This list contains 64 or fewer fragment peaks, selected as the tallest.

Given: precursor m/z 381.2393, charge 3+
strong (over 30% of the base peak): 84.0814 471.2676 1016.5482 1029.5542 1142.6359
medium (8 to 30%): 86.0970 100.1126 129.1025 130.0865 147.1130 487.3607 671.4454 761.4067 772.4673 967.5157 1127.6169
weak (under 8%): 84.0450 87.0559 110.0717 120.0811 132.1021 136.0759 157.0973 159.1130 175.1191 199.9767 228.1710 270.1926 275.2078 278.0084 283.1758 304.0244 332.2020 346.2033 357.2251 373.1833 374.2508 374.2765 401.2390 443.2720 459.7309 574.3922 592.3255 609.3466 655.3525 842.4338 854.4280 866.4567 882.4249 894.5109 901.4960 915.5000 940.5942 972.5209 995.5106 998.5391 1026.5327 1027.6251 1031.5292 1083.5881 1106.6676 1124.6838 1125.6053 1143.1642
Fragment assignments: y1 147.1130 | y2 275.2078 | y3 374.2765 | y4 487.3607 | y5 574.3922 | y6 671.4454 | b2 270.1926 | b3 357.2251 | b4 471.2676 | b6 655.3525 | y1-H2O 129.1025 | y1-NH3 130.0865 | a4 443.2720 | immonium K-NH3 84.0814 | immonium L/I 86.0970 | immonium N 87.0559
ID: RLSNPSLVKK
Match probability: 99%
Modified residues: none; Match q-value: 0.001; Source protein: Bromodomain adjacent to zinc finger domain protein 1A (BAZ1A, Q9NRL2); Organism: Homo sapiens; Observed mass: 1140.696 Da

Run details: Material from Homo sapiens was analysed. Sample details: material: lung tumor tissue; clinical group: non-small cell lung carcinoma; extract: MHC class I immunoprecipitation (W6/32), eluted peptides. Sample preparation did not include digestion with a protease. Instrument: orbitrap.